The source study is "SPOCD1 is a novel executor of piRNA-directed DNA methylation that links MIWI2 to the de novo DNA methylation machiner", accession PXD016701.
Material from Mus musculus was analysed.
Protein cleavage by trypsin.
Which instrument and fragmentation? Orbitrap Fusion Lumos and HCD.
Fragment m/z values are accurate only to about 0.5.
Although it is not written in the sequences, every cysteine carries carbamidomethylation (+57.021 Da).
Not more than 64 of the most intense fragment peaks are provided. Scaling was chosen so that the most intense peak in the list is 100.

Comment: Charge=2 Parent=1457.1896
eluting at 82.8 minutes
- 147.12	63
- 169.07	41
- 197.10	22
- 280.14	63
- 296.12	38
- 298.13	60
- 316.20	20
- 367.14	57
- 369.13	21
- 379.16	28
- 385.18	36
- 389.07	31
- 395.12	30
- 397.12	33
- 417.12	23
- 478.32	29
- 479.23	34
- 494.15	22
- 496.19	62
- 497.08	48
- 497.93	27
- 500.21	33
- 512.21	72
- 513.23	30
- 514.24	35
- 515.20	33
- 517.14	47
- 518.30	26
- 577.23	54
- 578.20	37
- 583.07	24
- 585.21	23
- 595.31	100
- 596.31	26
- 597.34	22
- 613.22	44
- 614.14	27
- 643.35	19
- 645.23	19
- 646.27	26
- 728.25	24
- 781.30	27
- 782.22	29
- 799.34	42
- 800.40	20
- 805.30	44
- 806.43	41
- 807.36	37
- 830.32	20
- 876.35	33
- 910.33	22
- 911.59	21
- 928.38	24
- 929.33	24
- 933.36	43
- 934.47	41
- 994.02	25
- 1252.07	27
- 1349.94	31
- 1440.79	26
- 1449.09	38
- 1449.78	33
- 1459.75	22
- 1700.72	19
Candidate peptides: {"ESPVTVDAEVADDKQLGPEGACQQLEK": 0.99}
Mods: only the fixed ones
Chemical formula: C121H197N33O48S
Precursor error: -2.2 ppm
Intensity explained: 42%
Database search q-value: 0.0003
Precursor neutral mass: 2912.365 Da
Matched peaks: 147.12 -> y1; 296.12 -> b3-H2O; 385.18 -> a4; 389.07 -> y3; 395.12 -> b4-H2O; 496.19 -> b5-H2O; 500.21 -> y4-NH3; 514.24 -> b5; 517.14 -> y4; 585.21 -> a6; 595.31 -> b6-H2O; 596.31 -> b6-H2O isotope; 613.22 -> b6; 645.23 -> y5; 728.25 -> b7; 781.30 -> b8-H2O; 799.34 -> b8; 800.40 -> b8 isotope; 805.30 -> y6; 876.35 -> y7; 910.33 -> b9-H2O; 928.38 -> b9; 933.36 -> y8; 1449.09 -> parent-NH3++; 1700.72 -> y15